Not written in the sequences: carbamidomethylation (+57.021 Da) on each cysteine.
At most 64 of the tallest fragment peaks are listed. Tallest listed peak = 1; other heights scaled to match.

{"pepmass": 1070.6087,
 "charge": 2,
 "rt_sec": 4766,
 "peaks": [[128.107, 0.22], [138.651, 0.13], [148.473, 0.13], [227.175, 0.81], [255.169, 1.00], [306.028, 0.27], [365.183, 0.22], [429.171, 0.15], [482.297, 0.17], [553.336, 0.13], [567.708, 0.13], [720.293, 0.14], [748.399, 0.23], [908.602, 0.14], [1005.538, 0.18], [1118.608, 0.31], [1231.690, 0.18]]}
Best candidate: [+42.0106]-LVIGGAGGELIISAVAQAIMSK [0.40]
Measured neutral mass: 2139.203 Da
Assignments:
* 255.169 = b2
* 227.175 = a2
* 1118.608 = y11
* 748.399 = y7
* 365.183 = y3
* 128.107 = a1
* 1005.538 = y10
* 1231.690 = y12
* 482.297 = b5
* 553.336 = b6

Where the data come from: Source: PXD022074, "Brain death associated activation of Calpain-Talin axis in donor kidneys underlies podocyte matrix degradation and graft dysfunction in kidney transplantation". Sampled organism(s): Homo sapiens. Cleavage enzyme: trypsin. The mass spectrometer used for acquisition was Q Exactive HF.